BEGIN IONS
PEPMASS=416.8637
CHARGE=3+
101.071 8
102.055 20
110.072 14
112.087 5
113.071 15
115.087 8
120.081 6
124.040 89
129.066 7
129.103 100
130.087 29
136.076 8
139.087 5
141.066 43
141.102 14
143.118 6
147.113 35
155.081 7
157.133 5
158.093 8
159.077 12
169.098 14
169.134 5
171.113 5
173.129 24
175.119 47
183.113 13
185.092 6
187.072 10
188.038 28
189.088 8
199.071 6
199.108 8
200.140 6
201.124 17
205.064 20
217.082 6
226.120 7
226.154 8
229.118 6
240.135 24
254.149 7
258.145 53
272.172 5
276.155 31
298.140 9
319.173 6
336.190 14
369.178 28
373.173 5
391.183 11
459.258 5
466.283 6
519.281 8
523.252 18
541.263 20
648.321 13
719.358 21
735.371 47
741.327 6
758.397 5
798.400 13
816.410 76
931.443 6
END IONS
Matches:
  GM[Oxidation]LDPAEKDEK	high
Modifications: oxidation on M2
Monoisotopic mass: 1247.5704 Da
Share of listed intensity explained: 49%
Backbone bonds with an ion: 9 of 10
From protein: Peroxiredoxin-6 (PRDX6, P30041)
Organism: Homo sapiens
Cleavage: one end was not made by the enzyme
Peak assignments:
102.055,E immonium
129.103,y1-H2O
130.087,y1-NH3
141.066,b2-CH4SO
147.113,y1
205.064,b2
254.149,b3-CH4SO
258.145,y2-H2O
276.155,y2
298.140,int. PAE
369.178,b4-CH4SO
373.173,y3-H2O
391.183,y3
519.281,y4
541.263,int. PAEKD
648.321,y5
719.358,y6
798.400,y7-H2O
816.410,y7
931.443,y8

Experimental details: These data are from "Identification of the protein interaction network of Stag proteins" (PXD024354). Source organism: Homo sapiens. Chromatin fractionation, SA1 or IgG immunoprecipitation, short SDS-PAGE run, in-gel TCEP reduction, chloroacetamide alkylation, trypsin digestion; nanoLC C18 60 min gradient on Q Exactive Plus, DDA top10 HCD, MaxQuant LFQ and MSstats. Sample details: strain: HCT116 RAD21-mAID-mClover OsTIR1; material: chromatin-bound protein immunoprecipitate. The sample was digested using trypsin. The peak lists were processed by MaxQuant, which moves fragments of known charge to their 1+ m/z.